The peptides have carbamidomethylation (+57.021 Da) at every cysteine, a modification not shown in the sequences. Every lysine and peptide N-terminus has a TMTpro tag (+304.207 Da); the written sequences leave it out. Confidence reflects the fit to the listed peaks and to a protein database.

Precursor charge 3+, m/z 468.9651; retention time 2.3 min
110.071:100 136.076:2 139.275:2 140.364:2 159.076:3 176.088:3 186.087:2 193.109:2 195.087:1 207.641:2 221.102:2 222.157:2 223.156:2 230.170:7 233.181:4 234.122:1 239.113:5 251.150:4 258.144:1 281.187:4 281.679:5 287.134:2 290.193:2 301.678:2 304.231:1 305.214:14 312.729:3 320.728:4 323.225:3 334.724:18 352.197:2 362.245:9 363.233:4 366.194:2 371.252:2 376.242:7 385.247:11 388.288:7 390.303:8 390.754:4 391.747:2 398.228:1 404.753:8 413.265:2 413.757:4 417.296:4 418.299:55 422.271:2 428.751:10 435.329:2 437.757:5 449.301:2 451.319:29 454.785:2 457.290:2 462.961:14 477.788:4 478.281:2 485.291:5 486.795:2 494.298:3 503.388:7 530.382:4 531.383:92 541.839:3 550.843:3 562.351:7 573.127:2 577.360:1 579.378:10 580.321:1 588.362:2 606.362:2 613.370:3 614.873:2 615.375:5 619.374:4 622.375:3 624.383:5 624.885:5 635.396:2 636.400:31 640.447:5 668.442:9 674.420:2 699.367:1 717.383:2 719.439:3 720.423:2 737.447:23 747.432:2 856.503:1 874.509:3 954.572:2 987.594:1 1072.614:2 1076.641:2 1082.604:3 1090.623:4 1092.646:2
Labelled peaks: 451.319 [y1+] | 579.378 [y2+] | 290.193 [y2++] | 636.400 [y3+] | 737.447 [y4+] | 874.509 [y5+] | 437.757 [y5++] | 987.594 [y6+] | 494.298 [y6++] | 418.299 [b1+] | 531.383 [b2+] | 668.442 [b3+] | 334.724 [b3++] | 385.247 [b4++] | 413.757 [b5++] | 954.572 [b6+] | 477.788 [b6++] | 562.351 [y2-NH3+] | 281.679 [y2-NH3++] | 619.374 [y3-NH3+] | 719.439 [y4-H2O+] | 720.423 [y4-NH3+] | 856.503 [y5-H2O+] | 428.751 [y5-H2O++] | 485.291 [y6-H2O++] | 376.242 [b4-H2O++] | 404.753 [b5-H2O++] | 390.303 [a1+] | 503.388 [a2+] | 640.447 [a3+] | 462.961 [parent-H2O+++] | 159.076 [internal TG] | 186.087 [internal GQ] | 221.102 [internal HT-H2O] | 223.156 [internal LH-CO] | 239.113 [internal HT] | 251.150 [internal LH] | 287.134 [internal TGQ] | 352.197 [internal LHT] | 110.071 [Imm-H] | 305.214 [tag ion]
Candidates:
1) LLHTGQK, probability 0.85
2) LIHTGQK, probability 0.05
3) IIHTGQK, probability 0.05
Bonds covered: 6 of 6 | Observed mass: 1403.873 Da | Termini: one end was not made by the enzyme

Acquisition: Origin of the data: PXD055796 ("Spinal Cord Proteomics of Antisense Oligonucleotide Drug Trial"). The sample material stems from Homo sapiens. The sample: run type: fraction series; material: spinal cord tissue; extract: high-pH reversed-phase peptide fraction; fraction: 25. Protein cleavage by trypsin. Fragmentation was carried out by HCD, with Orbitrap Astral as the instrument.